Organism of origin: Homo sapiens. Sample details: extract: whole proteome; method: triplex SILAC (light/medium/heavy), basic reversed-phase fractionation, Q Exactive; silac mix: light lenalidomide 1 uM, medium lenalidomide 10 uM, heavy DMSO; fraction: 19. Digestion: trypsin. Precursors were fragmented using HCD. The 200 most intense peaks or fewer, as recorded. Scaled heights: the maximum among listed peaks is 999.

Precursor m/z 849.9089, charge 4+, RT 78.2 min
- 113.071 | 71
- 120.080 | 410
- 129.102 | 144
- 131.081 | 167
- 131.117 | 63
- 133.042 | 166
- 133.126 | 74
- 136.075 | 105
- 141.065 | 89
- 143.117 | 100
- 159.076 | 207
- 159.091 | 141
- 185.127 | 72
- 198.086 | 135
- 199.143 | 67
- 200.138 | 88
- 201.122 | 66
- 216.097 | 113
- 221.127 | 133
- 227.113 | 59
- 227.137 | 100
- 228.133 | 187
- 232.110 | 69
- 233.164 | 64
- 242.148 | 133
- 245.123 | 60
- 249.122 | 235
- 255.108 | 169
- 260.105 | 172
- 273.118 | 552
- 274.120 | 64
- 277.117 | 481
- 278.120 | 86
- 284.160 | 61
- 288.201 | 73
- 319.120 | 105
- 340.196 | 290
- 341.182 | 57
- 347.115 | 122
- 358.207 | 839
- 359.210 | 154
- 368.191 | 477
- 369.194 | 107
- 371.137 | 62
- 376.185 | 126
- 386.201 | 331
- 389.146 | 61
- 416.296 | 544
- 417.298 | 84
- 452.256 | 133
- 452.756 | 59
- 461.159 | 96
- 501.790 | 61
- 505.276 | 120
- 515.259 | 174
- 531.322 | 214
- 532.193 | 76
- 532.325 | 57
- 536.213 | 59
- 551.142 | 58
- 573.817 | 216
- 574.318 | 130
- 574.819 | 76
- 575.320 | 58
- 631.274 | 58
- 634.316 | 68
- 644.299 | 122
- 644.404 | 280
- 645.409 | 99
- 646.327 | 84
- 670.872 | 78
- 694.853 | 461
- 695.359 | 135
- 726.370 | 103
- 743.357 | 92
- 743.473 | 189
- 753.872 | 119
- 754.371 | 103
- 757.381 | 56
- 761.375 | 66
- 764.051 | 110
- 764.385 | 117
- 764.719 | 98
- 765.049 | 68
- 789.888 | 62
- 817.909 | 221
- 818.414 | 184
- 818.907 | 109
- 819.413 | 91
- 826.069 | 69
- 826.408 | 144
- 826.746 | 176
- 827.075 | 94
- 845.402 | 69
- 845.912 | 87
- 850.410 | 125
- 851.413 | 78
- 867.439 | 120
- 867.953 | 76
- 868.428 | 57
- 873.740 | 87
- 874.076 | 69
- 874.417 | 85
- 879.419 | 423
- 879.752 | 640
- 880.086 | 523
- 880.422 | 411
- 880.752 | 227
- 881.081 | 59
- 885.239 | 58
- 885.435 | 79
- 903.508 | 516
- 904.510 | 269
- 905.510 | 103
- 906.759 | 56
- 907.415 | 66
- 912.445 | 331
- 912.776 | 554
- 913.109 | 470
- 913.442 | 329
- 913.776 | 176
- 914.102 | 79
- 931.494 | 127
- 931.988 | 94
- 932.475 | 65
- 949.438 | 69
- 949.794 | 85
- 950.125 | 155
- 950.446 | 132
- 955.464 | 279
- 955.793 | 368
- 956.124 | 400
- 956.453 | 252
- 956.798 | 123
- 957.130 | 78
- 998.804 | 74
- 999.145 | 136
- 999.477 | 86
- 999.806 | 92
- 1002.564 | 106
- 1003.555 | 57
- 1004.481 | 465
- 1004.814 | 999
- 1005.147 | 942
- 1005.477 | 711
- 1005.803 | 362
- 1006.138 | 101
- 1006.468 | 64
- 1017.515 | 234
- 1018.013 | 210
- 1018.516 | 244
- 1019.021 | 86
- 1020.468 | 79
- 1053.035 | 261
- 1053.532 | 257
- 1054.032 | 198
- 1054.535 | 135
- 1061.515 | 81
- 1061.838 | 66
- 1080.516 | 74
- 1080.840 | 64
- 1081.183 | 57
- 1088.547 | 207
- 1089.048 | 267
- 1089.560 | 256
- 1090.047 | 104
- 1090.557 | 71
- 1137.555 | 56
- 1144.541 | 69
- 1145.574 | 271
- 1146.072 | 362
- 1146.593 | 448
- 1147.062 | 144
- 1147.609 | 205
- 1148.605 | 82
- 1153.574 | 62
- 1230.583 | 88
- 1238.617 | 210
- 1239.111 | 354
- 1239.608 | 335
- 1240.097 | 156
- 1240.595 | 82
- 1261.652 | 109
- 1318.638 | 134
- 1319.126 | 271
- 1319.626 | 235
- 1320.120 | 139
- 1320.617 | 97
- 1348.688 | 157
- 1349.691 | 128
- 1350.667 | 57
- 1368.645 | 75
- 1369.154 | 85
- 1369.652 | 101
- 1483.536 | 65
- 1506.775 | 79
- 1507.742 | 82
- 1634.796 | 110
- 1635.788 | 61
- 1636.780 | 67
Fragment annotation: y3 +LRK at 416.296, y4 +D at 531.322, y5 +L at 644.404, y6 +V at 743.473, y7 +C(cam) at 903.508, y7++ at 452.256, y8 +V at 1002.564, y8++ at 501.790, y10++ +GS at 573.817, y11 +D at 1261.652, y12 +S at 1348.688, y14++ +SA at 753.872, y16 +GA at 1634.796, y16++ at 817.909, y17++ +V at 867.439, y18++ +K at 931.494, y20++ +GD at 1017.515, y21++ +A at 1053.035, y22++ +A at 1088.547, y23++ +N at 1145.574, y23+++ at 764.051, y24++ +W at 1238.617, y24+++ at 826.069, y25++ +C(cam) at 1318.638, y25+++ at 879.419, y26+++ +V at 912.445, y27+++ +E at 955.464, y28+++ +F at 1004.481, b2 +GT at 159.076, b3 +G at 216.097, b4 +G at 273.118, b5 +I at 386.201, b8 +FEV at 761.375, y1-H2O at 129.102, y3-NH3++ at 200.138, b2-H2O at 141.065, b3-H2O at 198.086, b4-H2O at 255.108, b5-H2O at 368.191, b6-H2O at 515.259, b7-H2O at 644.299, a2 at 131.081, a4 at 245.123, a5 at 358.207, prec-H2O++++ at 845.402, int(GGI) at 228.133, int(VC(cam)-CO) at 232.110, int(FE-CO) at 249.122, int(VC(cam)) at 260.105, int(FE) at 277.117, int(C(cam)W-CO) at 319.120, int(C(cam)W) at 347.115, int(EVC(cam)-H2O) at 371.137, int(FEV) at 376.185, int(EVC(cam)) at 389.146, int(C(cam)WN) at 461.159, int(C(cam)WNA) at 532.193, int(FEVC(cam)) at 536.213, imm F at 120.080, imm C(cam) at 133.042, imm W at 159.091, b4 iso1 at 274.120, int(FE) iso1 at 278.120, a5 iso1 at 359.210, b5-H2O iso1 at 369.194, y3 iso1 at 417.298, y7++ iso1 at 452.756, y4 iso1 at 532.325, y10++ iso1 at 574.318, y10++ iso2 at 574.819, y10++ iso3 at 575.320, y5 iso1 at 645.409, y14++ iso1 at 754.371, y23+++ iso1 at 764.385, y23+++ iso2 at 764.719, y23+++ iso3 at 765.049, y16++ iso1 at 818.414, y24+++ iso1 at 826.408, y24+++ iso2 at 826.746, y24+++ iso3 at 827.075, y25+++ iso1 at 879.752, y25+++ iso2 at 880.086, y25+++ iso3 at 880.422, y7 iso1 at 904.510, y7 iso2 at 905.510, y26+++ iso1 at 912.776, y26+++ iso2 at 913.109, y26+++ iso3 at 913.442, y18++ iso1 at 931.988, y27+++ iso1 at 955.793, y27+++ iso2 at 956.124, y27+++ iso3 at 956.453, y28+++ iso1 at 1004.814, y28+++ iso2 at 1005.147, y28+++ iso3 at 1005.477, y20++ iso1 at 1018.013, y20++ iso2 at 1018.516, y20++ iso3 at 1019.021, y21++ iso1 at 1053.532, y21++ iso2 at 1054.032, y21++ iso3 at 1054.535, y22++ iso1 at 1089.048, y23++ iso1 at 1146.072, y24++ iso1 at 1239.111, y24++ iso2 at 1239.608, y12 iso1 at 1349.691, y16 iso1 at 1635.788, y16 iso2 at 1636.780
Proposed sequence: GTGGIFEVC(cam)WNAAGDKVGASASDGSVC(cam)VLDLRK (0.99)
Chemical formula: C144H230N42O49S2
Monoisotopic mass: 3395.6238 Da
Precursor neutral mass: 3395.606 Da